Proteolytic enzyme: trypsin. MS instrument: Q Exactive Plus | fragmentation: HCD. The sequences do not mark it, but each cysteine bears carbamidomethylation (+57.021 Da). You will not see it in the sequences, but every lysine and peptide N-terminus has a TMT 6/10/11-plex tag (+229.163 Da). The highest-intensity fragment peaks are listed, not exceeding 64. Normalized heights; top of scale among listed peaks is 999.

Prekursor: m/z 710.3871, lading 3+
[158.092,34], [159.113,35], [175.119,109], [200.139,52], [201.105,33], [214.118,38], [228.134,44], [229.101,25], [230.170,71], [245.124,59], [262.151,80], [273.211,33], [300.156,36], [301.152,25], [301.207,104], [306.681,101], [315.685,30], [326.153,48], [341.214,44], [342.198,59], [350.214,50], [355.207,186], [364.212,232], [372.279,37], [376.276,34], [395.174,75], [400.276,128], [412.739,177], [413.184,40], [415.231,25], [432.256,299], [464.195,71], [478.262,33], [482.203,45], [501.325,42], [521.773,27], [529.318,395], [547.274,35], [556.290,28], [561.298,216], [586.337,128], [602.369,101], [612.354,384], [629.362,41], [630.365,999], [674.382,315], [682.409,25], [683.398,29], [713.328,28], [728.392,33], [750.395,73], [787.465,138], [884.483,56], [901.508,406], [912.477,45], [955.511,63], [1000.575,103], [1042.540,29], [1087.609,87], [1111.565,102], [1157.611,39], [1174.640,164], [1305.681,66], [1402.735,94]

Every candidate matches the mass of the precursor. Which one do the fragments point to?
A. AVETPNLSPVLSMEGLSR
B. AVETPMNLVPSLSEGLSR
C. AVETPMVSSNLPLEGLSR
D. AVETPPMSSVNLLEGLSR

Best fit: D
Matched b and y ions: 10 for A, 10 for B, 11 for C and 19 for D.

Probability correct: 99%
What each peak is: 158.09 is y1-17, 175.12 is y1, 200.14 is int. NL-28, 201.11 is int. PM-28, 214.12 is int. VN, 228.13 is int. NL, 229.10 is int. PM, 230.17 is cleaved tag, 245.12 is y2-17, 262.15 is y2, 273.21 is a1, 300.16 is int. LEG, 301.15 is int. SVN, 301.21 is b1, 326.15 is int. PPM, 372.28 is a2, 400.28 is b2, 413.18 is int. PPMS, 415.23 is y4-17, 432.26 is y4, 501.33 is a3, 529.32 is b3, 561.30 is y5, 602.37 is a4, 612.35 is b4-18, 630.37 is b4, 674.38 is y6, 750.40 is y14^2+, 787.47 is y7, 884.48 is y8-17, 901.51 is y8, 955.51 is b7, 1000.58 is y9, 1042.54 is b8, 1087.61 is y10, 1111.57 is b9-18, 1157.61 is y11-17, 1174.64 is y11, 1305.68 is y12, 1402.74 is y13